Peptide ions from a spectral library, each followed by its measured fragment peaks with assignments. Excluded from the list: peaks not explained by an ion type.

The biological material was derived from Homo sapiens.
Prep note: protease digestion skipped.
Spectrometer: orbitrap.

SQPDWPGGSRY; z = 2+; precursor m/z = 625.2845
[136.08, 13] (imm(Y)); [159.09, 18] (imm(W)); [182.08, 3] (y1+);
[185.09, 5] (int(PD-CO)); [188.10, 3] (a2+); [199.07, 5] (b2-NH3+);
[213.09, 24] (int(PD)); [216.10, 34] (b2+); [226.12, 1] (int(QP));
[318.66, 1] (y6++); [399.17, 16] (int(PDW)); [411.70, 4] (y7++);
[482.23, 2] (y4+); [508.73, 1] (y9-H2O++); [539.26, 10] (y5+);
[572.76, 1] (y10-H2O++); [619.28, 5] (y6-NH3+); [636.31, 100] (y6+);
[805.37, 6] (y7-NH3+); [822.39, 61] (y7+); [937.41, 12] (y8+);
[1034.47, 95] (y9+)
Est. probability: 99%

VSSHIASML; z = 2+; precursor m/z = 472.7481
[72.08, 100] (imm(V)); [86.10, 88] (imm(L/I)); [104.05, 33] (imm(M));
[110.07, 4] (imm(H)); [132.10, 50] (y1+); [147.08, 5] (int(SS-CO));
[159.11, 11] (a2+); [169.10, 7] (b2-H2O+); [175.07, 12] (int(SS));
[187.11, 7] (b2+); [256.13, 18] (b3-H2O+); [263.14, 5] (y2+);
[312.13, 3] (int(SSH)); [411.20, 11] (b4+); [425.22, 3] (int(SSHI));
[524.28, 13] (b5+); [567.33, 3] (a6+); [595.32, 8] (b6+);
[664.34, 32] (b7-H2O+); [682.35, 15] (b7+); [795.37, 6] (b8-H2O+)
Est. probability: 98%